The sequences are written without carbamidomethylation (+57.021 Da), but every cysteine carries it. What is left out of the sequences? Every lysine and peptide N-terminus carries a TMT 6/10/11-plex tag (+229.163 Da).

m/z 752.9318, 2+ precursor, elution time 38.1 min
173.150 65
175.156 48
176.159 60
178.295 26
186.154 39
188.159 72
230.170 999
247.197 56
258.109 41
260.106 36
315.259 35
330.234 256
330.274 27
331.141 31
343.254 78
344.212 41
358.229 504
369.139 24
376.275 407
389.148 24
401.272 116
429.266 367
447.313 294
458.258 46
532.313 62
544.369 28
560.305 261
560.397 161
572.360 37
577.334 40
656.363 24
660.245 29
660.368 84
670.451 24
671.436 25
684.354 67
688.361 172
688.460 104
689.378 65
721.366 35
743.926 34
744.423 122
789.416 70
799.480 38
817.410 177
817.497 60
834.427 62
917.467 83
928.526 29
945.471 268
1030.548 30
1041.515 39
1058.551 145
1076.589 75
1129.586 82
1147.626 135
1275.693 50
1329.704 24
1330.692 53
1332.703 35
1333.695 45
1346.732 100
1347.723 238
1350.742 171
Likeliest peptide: QAMQEQLAK
Posterior probability: 99%
Molecular formula: C59[13C]8H115N15[15N]2O19S
Theoretical neutral mass: 1503.8485 Da
Mass error: +0.4 ppm
Bond coverage: 8 of 8
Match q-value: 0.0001
Neutral mass: 1503.849 Da
Order not shown by the fragments: none
Matched peaks: 230.170 cleaved tag, 258.109 internal QE, 260.106 internal MQ, 330.234 a(1), 331.141 internal AMQ, 358.229 b(1), 376.275 y(1), 389.148 internal MQE, 401.272 a(2), 429.266 b(2), 447.313 y(2), 532.313 a(3), 560.305 b(3), 560.397 y(3), 660.368 a(4), 688.361 b(4), 688.460 y(4), 743.926 precursor-18^2, 744.423 precursor-17^2, 789.416 a(5), 799.480 y(5)-18, 817.410 b(5), 817.497 y(5), 917.467 a(6), 928.526 y(6)-17, 945.471 b(6), 1030.548 a(7), 1041.515 b(7)-17, 1058.551 b(7), 1076.589 y(7), 1129.586 b(8), 1147.626 y(8)

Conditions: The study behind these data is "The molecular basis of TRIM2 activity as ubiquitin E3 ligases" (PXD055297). Species listed for the study: Homo sapiens and Mus musculus. Sample details: method: TMT isobaric labelling, high pH reversed-phase fractionation, nanoLC-MS/MS DDA; fraction: fraction 11. Protein digestion was performed with trypsin. Fragmentation was carried out by HCD.